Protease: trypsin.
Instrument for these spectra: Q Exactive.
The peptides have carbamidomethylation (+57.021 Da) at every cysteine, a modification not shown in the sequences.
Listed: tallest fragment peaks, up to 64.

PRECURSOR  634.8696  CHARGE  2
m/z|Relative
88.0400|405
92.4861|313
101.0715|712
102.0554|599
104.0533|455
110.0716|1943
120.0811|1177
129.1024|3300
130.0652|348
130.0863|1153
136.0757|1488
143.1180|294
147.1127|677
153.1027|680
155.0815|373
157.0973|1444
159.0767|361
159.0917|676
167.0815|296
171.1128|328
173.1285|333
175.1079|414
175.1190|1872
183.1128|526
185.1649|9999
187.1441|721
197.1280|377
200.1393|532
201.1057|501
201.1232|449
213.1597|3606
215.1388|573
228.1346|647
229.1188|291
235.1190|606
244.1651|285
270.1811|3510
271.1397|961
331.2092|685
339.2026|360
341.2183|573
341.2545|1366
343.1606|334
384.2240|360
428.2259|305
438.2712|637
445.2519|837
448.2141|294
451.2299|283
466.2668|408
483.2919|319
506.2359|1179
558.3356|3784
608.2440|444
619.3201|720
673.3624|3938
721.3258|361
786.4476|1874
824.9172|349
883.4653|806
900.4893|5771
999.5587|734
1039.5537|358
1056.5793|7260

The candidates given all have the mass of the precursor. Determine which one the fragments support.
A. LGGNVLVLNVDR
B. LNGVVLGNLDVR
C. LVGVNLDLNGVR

C fits best.

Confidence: 99%
Assigned peaks:
immonium D: 88.0400
int VG-28: 129.1024
int VG: 157.0973
y1: 175.1190
a2: 185.1649
int NL-28: 200.1393
int LD-28: 201.1232
b2: 213.1597
int NL: 228.1346
int LD: 229.1188
b3: 270.1811
int GVN: 271.1397
y3: 331.2092
int NLD: 343.1606
int GVNL: 384.2240
y4-17: 428.2259
y4: 445.2519
b5-17: 466.2668
b5: 483.2919
y5: 558.3356
y6: 673.3624
y7: 786.4476
y8-17: 883.4653
y8: 900.4893
y9: 999.5587
y10-17: 1039.5537
y10: 1056.5793